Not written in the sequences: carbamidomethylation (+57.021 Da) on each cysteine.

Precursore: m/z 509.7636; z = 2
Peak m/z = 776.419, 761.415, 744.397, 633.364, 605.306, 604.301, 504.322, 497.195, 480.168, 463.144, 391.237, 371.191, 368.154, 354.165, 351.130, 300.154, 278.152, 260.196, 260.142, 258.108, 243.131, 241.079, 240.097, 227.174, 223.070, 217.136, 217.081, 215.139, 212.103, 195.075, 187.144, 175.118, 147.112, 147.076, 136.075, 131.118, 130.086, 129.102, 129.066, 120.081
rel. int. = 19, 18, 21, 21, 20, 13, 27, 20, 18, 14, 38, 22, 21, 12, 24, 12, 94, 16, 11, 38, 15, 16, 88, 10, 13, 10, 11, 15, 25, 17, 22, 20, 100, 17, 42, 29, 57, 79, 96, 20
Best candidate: EQQELLMK
Confidence: almost certain
Monoisotopic mass: 1017.5165 Da
Error: -3.8 ppm
Intensity explained: 60%
Backbone bonds with an ion: 6 of 7
Order not fixed by the main ion series: E1-Q2
Annotation: 147.112 (y1); 278.152 (y2); 240.097 (b2-H2O); 129.102 (y1-H2O); 130.086 (y1-NH3); 258.108 (b2); 391.237 (y3); 504.322 (y4); 371.191 (internal QEL); 744.397 (y6-NH3); 633.364 (y5); 368.154 (b3-H2O); 497.195 (b4-H2O); 761.415 (y6); 241.079 (b2-NH3); 243.131 (internal EL); 215.139 (internal EL-CO); 260.142 (y2-H2O); 227.174 (internal LL)

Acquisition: Species sampled: Mus musculus. Digested with trypsin. The instrument in this experiment was Q Exactive HF; ions were fragmented by HCD.